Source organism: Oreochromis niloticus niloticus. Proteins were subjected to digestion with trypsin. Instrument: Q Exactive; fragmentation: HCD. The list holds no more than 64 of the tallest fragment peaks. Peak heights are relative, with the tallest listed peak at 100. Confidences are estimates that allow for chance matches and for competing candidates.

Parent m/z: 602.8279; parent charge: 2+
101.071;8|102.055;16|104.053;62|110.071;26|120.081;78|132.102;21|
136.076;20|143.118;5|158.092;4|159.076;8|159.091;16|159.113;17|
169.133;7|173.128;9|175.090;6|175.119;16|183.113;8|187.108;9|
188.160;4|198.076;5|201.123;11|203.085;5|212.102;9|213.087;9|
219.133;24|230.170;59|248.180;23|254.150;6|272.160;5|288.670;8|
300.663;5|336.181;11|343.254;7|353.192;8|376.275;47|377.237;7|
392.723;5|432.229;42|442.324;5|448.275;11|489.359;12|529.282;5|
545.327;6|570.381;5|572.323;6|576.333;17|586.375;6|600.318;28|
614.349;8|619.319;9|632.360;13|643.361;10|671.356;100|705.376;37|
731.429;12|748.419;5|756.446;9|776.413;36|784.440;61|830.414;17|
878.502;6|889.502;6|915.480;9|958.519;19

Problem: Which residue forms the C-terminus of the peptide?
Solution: That is leucine or isoleucine (L/I).

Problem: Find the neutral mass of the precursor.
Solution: M = (m/z − 1.00728) × 2 = 1203.641 Da.

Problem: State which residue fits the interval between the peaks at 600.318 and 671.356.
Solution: A residue mass of 71.037, that of alanine (A), matches the observed gap of 71.038.

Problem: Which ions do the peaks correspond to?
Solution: 104.053 M immonium; 132.102 y1; 201.123 y2-18; 219.133 y2; 230.170 whole tag; 272.160 y3-18; 432.229 b2; 529.282 b3; 572.323 a4; 600.318 b4; 643.361 a5; 671.356 b5; 756.446 a6; 784.440 b6; 915.480 b7

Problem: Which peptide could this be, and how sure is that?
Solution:
* [+229.1629]-SDPAALMASL (confidence 99%)

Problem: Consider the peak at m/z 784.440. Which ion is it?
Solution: The peak at m/z 784.440 belongs to b6, i.e. the first 6 residues (SDPAAL), charge 1+.

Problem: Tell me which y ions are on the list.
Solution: y1 and y2.